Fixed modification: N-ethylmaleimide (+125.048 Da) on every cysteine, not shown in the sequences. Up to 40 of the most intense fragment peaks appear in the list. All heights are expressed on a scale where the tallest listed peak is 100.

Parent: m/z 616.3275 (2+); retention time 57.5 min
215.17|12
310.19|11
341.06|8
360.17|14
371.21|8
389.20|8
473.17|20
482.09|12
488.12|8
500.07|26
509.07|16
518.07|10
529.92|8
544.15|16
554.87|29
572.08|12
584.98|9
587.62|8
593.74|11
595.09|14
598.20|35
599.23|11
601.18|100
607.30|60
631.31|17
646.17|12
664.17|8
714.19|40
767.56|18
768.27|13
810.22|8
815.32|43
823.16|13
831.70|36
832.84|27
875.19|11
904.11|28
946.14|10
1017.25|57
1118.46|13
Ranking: {"LN[Deamidated]GMTIGALANR": "very strong"}
Modifications: deamidation on N2
Chemical formula: C51H90N16O17S
Matched intensity: 45%
Bonds covered: 7 of 11
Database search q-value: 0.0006
Stretches of unproven order: N2-M4, A10-R12
Peak assignments:
y3: 360.17
y4: 473.17
y5: 544.15
y6: 601.18
y7: 714.19
y8: 815.32
y11: 1118.46
b5: 518.07
b6: 631.31
b5-H2O: 500.07
a4: 389.20
precursor-H2O++: 607.30

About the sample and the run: Digestion was done with trypsin. Spectra from Orbitrap Fusion Lumos, fragmentation method CID. Low-resolution MS/MS; allow 0.5 m/z on fragment masses.